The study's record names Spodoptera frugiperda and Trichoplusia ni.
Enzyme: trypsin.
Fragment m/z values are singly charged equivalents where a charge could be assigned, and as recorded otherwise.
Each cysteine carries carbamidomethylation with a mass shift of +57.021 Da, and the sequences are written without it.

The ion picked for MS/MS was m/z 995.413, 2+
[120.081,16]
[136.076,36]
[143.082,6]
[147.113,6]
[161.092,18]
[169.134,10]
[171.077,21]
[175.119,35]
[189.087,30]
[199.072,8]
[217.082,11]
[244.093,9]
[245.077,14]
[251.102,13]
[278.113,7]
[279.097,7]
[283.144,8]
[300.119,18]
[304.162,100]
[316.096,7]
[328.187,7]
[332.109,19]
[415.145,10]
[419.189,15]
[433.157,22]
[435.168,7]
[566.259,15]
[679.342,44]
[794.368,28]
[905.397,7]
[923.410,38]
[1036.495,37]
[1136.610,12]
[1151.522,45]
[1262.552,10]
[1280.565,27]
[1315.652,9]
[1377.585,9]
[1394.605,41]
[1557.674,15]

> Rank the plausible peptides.
TSEDYNEDIEDLFDER
Confidence: 99%
Other candidates: -

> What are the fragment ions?
304.162,y2
1151.522,y9
679.342,y5
1394.605,y11
923.410,y7
1036.495,y8
136.076,imm. Y
175.119,y1
189.087,b2
794.368,y6
1280.565,y10
433.157,b4
171.077,b2-H2O
332.109,internal SED
300.119,b3-H2O
161.092,a2
120.081,imm. F
566.259,y4
419.189,y3
1557.674,y12
245.077,internal ED
251.102,internal DY-CO
217.082,internal SE
1262.552,y10-H2O
415.145,b4-H2O
1377.585,y11-NH3
244.093,internal NE
199.072,internal SE-H2O
278.113,internal YN
905.397,y7-H2O
279.097,internal DY

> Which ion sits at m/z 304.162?
You are looking at y2 at m/z 304.162, which corresponds to the last 2 residues (ER), charge 1+.

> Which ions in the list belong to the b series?
b2 and b4.

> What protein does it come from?
MIP18 family protein galla-2-like (LOC126911834, A0A2H1VX78, Spodoptera frugiperda), residues 22 to 37.